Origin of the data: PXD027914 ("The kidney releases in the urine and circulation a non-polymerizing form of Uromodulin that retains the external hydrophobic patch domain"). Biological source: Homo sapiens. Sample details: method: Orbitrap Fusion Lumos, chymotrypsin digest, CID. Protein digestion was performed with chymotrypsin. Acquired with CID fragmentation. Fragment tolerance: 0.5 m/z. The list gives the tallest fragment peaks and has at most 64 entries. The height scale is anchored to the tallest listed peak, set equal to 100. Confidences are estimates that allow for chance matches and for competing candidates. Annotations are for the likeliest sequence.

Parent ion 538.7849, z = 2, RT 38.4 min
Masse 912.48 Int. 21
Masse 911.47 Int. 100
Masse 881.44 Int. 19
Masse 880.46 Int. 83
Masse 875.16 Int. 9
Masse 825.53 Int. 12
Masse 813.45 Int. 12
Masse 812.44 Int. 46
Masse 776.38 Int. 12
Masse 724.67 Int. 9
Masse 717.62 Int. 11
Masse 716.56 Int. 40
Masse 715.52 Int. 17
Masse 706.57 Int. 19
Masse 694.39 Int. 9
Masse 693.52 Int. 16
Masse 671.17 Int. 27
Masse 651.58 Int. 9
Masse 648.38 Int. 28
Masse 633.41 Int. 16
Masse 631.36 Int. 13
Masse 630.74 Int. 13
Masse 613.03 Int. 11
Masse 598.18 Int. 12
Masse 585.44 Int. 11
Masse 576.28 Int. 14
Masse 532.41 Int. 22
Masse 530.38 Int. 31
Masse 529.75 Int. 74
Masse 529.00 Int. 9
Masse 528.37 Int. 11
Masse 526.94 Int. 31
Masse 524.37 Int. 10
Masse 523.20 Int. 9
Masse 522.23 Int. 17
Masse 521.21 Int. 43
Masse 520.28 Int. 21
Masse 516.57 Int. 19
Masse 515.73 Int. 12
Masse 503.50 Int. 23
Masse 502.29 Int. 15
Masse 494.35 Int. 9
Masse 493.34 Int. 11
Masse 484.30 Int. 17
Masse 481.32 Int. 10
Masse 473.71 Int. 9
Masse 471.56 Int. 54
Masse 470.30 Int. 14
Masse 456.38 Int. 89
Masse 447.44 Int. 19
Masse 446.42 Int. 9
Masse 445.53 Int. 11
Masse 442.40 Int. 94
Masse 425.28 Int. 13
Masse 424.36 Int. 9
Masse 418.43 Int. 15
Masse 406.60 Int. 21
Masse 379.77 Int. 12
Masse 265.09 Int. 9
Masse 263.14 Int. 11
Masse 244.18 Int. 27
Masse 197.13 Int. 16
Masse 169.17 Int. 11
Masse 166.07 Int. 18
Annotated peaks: 166.07 = y1 | 169.17 = a2 | 197.13 = b2 | 265.09 = y2 | 456.38 = b9++ | 470.30 = b5 | 529.75 = p-H2O++ | 598.18 = b6 | 812.44 = b8 | 813.45 = b8 13C | 880.46 = y8 | 881.44 = y8 13C | 911.47 = b9 | 912.48 = b9 13C
Peptide candidates:
- PVSGEKDVVF	99%
Theoretical neutral mass: 1075.5550 Da | Precursor error: +0.3 ppm | Matched intensity: 36% | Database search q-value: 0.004 | Protein: Collagen alpha-3(VI) chain (COL6A3, P12111) | Residues: 1023-1032 | Organism: Homo sapiens | Neutral mass: 1075.555 Da | Specificity: one end was not made by the enzyme